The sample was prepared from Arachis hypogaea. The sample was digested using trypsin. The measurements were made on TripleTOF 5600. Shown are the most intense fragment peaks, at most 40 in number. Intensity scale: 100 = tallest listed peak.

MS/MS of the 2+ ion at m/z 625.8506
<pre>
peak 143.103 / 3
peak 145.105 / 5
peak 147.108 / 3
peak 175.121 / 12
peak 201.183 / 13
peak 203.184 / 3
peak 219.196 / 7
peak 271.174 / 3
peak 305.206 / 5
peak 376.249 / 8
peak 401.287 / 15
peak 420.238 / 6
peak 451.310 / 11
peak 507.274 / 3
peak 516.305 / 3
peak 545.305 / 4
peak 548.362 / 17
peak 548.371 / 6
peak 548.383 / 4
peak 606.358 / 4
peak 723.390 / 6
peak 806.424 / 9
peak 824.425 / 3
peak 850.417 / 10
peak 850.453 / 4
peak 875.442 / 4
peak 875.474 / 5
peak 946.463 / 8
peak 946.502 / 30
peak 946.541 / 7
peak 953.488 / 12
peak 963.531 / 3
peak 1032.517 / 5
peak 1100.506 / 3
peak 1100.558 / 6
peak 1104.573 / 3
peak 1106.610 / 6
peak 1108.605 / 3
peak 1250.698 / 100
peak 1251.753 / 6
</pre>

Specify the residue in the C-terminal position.
That is arginine (R).

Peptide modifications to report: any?
Yes. To be listed: an iTRAQ 8-plex tag on the N-terminus.

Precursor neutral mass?
Neutral mass: 1249.687 Da; formula: (m/z − 1.00728) × 2.

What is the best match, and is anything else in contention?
{"(+304.21)-AMVEDLLR": "99%"}

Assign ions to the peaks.
175.121 y1
401.287 y3
516.305 y4
875.474 y7
376.249 b1
606.358 b3
850.417 b5
963.531 b6
271.174 y2-17

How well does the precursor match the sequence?
Calculated m/z: 625.8576; error: -11.2 ppm.